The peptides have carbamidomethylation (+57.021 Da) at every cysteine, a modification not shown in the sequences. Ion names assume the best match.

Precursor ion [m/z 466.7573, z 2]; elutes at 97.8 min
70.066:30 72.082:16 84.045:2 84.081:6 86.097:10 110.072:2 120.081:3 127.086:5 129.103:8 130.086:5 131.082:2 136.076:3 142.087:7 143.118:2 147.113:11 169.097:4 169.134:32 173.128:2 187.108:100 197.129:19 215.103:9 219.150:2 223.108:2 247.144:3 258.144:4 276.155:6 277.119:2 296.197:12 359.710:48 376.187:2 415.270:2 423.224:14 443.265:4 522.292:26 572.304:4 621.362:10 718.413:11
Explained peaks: 70.066 immonium P, 72.082 immonium V, 84.045 immonium E-H2O, 84.081 immonium K-NH3, 120.081 immonium F, 129.103 y1-H2O, 130.086 y1-NH3, 147.113 y1, 169.134 int(VP-CO), 187.108 a2, 197.129 int(VP), 215.103 b2, 219.150 int(VF-CO), 247.144 int(VF), 258.144 y2-H2O, 276.155 y2, 277.119 int(FE), 296.197 int(VPV), 359.710 y6^2+, 376.187 int(VFE), 423.224 y3, 443.265 int(PVVF), 522.292 y4, 621.362 y5, 718.413 y6
ID: DVPVVFEK, 0.99
Mods: none; Elemental formula: C44H69N9O13; Mass error: -1.5 ppm; Share of listed intensity explained: 90%; Backbone bonds with an ion: 6 of 7; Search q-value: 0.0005; Protein: Porphobilinogen deaminase (hemC, P56140); Protein positions: 81-88; Neutral mass: 931.500 Da; Order not fixed by the main ion series: D1-V2

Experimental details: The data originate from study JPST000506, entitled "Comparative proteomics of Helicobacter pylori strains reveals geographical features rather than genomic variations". Recorded for this sample: organism: Helicobacter pylori. Proteolytic enzyme: trypsin.